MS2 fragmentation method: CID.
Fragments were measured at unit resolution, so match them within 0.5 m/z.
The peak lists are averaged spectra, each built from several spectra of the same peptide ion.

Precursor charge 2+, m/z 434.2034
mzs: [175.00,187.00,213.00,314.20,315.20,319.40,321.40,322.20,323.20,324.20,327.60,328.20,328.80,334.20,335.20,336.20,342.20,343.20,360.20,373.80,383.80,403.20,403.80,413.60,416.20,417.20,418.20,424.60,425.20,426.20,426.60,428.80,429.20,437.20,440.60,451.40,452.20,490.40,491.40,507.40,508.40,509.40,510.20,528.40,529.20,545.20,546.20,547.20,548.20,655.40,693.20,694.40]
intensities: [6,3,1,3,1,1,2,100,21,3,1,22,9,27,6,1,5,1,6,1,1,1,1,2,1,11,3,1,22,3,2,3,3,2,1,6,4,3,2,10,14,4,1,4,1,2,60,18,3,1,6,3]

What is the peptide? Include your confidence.
Q(pyro)TFGEFR
Est. probability: 98%

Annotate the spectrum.
y_1 (175.00) | y_2 (322.20) | y_3 (451.40) | y_4 (508.40) | y_5 2+ (328.20) | b_3 (360.20) | b_4 (417.20) | b_5 (546.20) | b_6 (693.20) | y_4-H2O (490.40) | b_3-H2O (342.20) | precursor-H2O 2+ (425.20) | b_4 13C (418.20) | y_4 13C (509.40) | b_5 13C (547.20)

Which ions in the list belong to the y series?
y1, y2, y3, y4 and y5.

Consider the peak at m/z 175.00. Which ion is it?
The annotation at m/z 175.00 is y_1, which stands for the last residue (R), charge 1+.